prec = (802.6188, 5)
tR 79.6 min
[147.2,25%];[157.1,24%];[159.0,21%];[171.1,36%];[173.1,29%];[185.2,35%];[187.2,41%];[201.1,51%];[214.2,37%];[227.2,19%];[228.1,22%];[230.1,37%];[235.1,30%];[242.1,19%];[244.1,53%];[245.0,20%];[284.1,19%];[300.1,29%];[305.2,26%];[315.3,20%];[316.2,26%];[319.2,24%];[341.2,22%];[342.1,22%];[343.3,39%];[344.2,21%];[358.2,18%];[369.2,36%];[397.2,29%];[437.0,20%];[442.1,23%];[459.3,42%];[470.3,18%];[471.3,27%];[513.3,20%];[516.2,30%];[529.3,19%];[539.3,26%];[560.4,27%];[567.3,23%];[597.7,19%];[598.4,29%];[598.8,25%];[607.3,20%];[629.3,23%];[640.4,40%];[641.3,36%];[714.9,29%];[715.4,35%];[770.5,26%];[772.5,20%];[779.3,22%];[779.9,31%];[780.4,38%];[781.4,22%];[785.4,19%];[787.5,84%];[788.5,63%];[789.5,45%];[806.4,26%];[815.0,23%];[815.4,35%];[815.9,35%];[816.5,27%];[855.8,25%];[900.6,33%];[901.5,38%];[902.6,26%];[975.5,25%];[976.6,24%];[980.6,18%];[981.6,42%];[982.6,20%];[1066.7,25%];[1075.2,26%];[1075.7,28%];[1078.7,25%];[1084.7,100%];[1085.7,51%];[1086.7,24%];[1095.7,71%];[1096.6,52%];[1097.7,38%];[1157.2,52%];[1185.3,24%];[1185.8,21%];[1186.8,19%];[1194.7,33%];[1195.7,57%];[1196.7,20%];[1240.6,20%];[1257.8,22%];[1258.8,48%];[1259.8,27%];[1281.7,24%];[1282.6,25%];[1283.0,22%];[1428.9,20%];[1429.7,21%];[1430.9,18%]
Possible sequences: unknown
Measured neutral mass: 4008.058 Da

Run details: For digestion, trypsin was used. Fragmented by HCD. The fragment scans are low resolution (about ±0.5 m/z).